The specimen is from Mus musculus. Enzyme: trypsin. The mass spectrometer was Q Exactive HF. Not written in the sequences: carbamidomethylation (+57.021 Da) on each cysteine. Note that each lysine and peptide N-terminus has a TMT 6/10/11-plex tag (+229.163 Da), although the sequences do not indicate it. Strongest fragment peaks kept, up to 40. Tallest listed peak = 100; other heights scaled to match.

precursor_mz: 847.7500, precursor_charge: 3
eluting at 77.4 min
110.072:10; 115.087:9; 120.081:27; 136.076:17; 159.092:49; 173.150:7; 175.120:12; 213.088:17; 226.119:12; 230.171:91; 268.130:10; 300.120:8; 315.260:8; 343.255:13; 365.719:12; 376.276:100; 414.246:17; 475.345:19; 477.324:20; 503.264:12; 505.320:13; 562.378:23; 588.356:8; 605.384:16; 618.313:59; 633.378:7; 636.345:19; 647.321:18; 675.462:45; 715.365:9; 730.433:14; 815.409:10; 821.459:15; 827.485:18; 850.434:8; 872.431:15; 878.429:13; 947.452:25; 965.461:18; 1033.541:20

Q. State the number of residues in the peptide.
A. Peptide length = 17 residues.

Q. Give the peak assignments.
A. y1 376.28 | cleaved tag 230.17 | b3 618.31 | Imm-W 159.09 | b6-18 947.45 | y2 477.32 | y7 1033.54 | internal-PYSWL 647.32 | b6 965.46 | Imm-Y 136.08 | internal-DP 213.09 | y3 605.38 | y5 821.46 | b1 343.26 | b5 878.43 | b4 715.37 | a1 315.26 | a5 850.43 | internal-PDS 300.12 | y3-17 588.36

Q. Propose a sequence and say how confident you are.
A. ICDPYSWLEDPDSEQTK
Posterior probability: 99%

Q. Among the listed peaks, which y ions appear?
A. y1, y2, y3, y5 and y7.

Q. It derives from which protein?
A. Prolyl endopeptidase (Prep, Q9QUR6), residues 24 to 40.

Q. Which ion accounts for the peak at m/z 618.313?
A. Ion: b3. m/z: 618.313. Corresponds to the first 3 residues (ICD), charge 1+.

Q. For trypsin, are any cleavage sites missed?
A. No site was missed.